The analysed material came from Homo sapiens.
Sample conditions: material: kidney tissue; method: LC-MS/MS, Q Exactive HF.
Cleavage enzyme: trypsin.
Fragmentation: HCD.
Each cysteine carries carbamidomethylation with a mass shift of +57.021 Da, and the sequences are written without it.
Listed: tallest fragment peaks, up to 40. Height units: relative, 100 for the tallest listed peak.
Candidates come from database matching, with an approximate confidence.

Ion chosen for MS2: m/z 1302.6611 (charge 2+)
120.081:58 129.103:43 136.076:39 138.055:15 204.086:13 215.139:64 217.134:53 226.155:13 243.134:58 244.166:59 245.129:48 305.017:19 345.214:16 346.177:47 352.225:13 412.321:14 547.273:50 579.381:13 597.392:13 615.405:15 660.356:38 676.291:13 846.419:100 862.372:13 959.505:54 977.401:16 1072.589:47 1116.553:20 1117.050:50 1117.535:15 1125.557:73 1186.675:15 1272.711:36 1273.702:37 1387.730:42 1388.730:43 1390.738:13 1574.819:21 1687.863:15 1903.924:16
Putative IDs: {"EILPFTSENWDSLLLGELSDTPK": 0.99}
Mods: none
Formula: C118H182N26O40
Theoretical neutral mass: 2603.3007 Da
Error: +2.7 ppm
Explained intensity: 68%
Protein: PHD finger protein 1 (PHF1, O43189)
Order taken from the database: E1-I2, L3-T6, S7-E8, N9-W10, S12-L13, G16-E17, S19-D20, P22-K23
Assignments: 120.08 imm. F, 129.10 y1-H2O, 215.14 a2, 217.13 int(PF-CO), 226.16 y2-H2O, 243.13 b2, 244.17 y2, 245.13 int(PF), 345.21 y3, 346.18 int(PFT), 547.27 y5, 660.36 y6, 676.29 int(PFTSEN), 846.42 y8, 959.51 y9, 1072.59 y10, 1272.71 y12, 1387.73 y13, 1388.73 y13 iso1, 1687.86 y15, 1903.92 y17